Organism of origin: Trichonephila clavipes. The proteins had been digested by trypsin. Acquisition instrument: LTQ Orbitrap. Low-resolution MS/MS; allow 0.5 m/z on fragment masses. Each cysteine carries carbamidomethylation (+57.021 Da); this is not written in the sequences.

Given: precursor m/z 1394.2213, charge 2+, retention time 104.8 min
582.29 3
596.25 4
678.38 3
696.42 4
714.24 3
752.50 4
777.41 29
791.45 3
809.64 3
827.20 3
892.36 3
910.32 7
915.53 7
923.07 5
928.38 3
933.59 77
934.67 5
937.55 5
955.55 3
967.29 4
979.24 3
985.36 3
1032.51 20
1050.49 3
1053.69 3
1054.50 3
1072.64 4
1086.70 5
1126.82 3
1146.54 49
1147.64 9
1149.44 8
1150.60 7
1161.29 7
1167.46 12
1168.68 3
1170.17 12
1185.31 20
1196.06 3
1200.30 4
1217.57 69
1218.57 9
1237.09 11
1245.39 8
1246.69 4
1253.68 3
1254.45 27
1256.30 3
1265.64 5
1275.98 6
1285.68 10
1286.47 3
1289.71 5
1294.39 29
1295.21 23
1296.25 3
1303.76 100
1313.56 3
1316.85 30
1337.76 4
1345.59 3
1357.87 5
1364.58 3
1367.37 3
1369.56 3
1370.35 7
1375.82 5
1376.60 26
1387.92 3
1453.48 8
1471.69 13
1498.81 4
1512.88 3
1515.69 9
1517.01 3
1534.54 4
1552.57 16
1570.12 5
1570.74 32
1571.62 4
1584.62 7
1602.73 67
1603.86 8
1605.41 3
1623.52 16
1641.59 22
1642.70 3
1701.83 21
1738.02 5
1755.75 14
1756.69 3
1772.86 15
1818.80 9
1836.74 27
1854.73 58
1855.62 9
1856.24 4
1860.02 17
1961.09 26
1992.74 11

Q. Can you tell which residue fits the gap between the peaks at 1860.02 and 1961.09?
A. For a gap of 101.07, the match is threonine (T), with residue mass 101.05.

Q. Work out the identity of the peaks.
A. b8-H2O at 696.42, b8 at 714.24, y8 at 777.41, b10-H2O at 910.32, y9-H2O at 915.53, b10 at 928.38, y9 at 933.59, y9 isotope at 934.67, y10 at 1032.51, y11 at 1146.54, y11 isotope at 1147.64, b13-H2O at 1167.46, b25++ at 1170.17, b13 at 1185.31, y12 at 1217.57, y12 isotope at 1218.57, y25++ at 1237.09, b14-H2O or b27++ at 1254.45, y26++ at 1265.64, y27++ at 1294.39, b28++ at 1303.76, y13 at 1316.85, y28++ at 1337.76, b16 at 1471.69, y15-NH3 at 1498.81, y15 at 1515.69, b17-H2O at 1552.57, b17 at 1570.74, b17 isotope at 1571.62, y16 at 1602.73, y16 isotope at 1603.86, b18 at 1641.59, b18 isotope at 1642.70, y17 at 1701.83, b19 at 1755.75, b19 isotope at 1756.69, y18 at 1772.86, b20-H2O at 1836.74, b20 at 1854.73, b20 isotope at 1855.62, y19 at 1860.02, y20 at 1961.09

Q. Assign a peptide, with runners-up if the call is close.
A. ISGGPSSQITSAVSQAVANVRPGSSPAVY (confidence 99%)

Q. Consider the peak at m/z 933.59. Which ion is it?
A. m/z 933.59 represents y9, namely the last 9 residues (RPGSSPAVY), charge 1+.